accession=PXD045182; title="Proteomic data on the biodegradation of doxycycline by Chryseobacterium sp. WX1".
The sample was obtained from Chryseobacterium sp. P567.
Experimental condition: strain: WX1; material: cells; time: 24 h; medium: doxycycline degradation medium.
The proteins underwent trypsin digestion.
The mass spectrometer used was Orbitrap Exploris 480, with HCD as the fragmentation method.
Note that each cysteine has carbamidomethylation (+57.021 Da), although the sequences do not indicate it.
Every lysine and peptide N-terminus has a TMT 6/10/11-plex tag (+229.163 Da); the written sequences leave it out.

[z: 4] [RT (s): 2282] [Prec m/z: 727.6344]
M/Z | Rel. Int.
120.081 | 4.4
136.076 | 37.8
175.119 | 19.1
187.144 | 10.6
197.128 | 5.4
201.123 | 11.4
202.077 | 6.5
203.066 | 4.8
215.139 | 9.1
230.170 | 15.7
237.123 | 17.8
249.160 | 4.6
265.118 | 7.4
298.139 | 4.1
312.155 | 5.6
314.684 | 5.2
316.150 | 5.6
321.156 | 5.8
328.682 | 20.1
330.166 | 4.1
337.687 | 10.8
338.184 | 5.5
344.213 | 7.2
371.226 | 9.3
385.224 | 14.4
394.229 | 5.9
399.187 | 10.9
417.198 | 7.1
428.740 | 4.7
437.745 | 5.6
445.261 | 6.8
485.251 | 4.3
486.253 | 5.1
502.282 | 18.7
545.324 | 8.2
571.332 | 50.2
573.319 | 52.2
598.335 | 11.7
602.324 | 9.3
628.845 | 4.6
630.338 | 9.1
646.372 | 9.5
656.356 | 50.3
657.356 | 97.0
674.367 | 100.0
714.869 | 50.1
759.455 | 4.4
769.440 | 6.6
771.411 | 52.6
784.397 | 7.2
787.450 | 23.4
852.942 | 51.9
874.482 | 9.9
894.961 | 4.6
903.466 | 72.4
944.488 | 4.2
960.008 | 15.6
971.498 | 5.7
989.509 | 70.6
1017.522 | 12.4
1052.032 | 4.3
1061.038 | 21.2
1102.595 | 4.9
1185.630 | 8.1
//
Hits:
#1 NTGATISDITYLDGDKGELFYR [0.50]
#2 NTGATLSDITYLDGDKGELFYR [0.50]
Assignments under the best match:
Imm-F	120.08
Imm-Y	136.08
y(1)	175.12
TI-CO internal	187.14
TI-H2O internal	197.13
IS internal	201.12
SD internal	203.07
TI internal	215.14
whole tag	230.17
TY-CO internal	237.12
TY internal	265.12
ISD-H2O internal	298.14
DIT-H2O internal	312.16
ISD internal	316.15
y(2)-NH3	321.16
DIT internal	330.17
y(2)	338.18
b(1)	344.21
TISD internal	417.20
b(2)	445.26
y(3)	485.25
b(3)	502.28
a(4)	545.32
y(7)++	571.33
b(4)	573.32
y(4)	598.34
y(8)++	628.85
a(5)	646.37
b(5)-H2O	656.36
y(9)++	657.36
b(5)	674.37
y(10)++	714.87
a(6)	759.46
b(6)-H2O	769.44
y(11)++	771.41
y(6)	784.40
b(6)	787.45
y(12)++	852.94
b(7)	874.48
y(13)-NH3++	894.96
y(13)++	903.47
y(14)++	960.01
b(8)-H2O	971.50
b(8)	989.51
y(15)++	1017.52
y(16)-H2O++	1052.03
y(16)++	1061.04
b(9)	1102.60
b(10)-H2O	1185.63